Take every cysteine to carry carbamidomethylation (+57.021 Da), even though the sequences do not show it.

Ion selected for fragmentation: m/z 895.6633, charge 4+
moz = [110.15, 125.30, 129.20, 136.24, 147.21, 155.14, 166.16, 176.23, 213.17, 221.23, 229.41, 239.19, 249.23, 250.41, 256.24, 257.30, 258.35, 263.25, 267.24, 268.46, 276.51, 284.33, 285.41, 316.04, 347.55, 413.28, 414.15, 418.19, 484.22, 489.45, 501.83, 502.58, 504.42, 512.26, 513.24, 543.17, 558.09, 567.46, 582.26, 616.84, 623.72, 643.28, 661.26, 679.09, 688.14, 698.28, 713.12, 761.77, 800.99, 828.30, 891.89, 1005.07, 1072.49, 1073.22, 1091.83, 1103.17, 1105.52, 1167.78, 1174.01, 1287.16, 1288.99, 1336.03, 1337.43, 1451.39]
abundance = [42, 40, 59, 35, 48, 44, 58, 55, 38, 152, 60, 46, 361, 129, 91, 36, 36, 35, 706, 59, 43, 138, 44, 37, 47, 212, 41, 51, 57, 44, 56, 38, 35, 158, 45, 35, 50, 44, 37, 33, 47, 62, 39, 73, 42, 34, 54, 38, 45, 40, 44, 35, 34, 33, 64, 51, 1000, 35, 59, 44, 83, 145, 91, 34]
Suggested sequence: EHPWEVMPDLYFYRDPEEIEKEEQ(+0.98)AAAEK (likely) / EHPWEVMPDLYFYRDPEEIEKEEQAAAEK at M+1 (unlikely)
Ion assignments, assuming the first:
147.21  y1
418.19  y4
489.45  y5
1336.03  y22(2+)
1451.39  y24(2+)
1105.52  y27(3+)
267.24  b2
1103.17  b17(2+)
1167.78  b18(2+)
1288.99  b20(2+)
249.23  b2-18
661.26  b5-18
239.19  a2
110.15  H immonium
136.24  Y immonium

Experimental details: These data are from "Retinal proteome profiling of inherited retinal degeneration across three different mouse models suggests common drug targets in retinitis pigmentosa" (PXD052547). This one is from Mus musculus. Experimental condition: material: retina; genotype: RhoP23H/WT heterozygous; health: retinitis pigmentosa model (autosomal dominant). Proteins were cut into peptides with trypsin. MS instrument: Orbitrap Fusion Lumos | fragmentation: HCD. The fragment scans are low resolution (about ±0.5 m/z).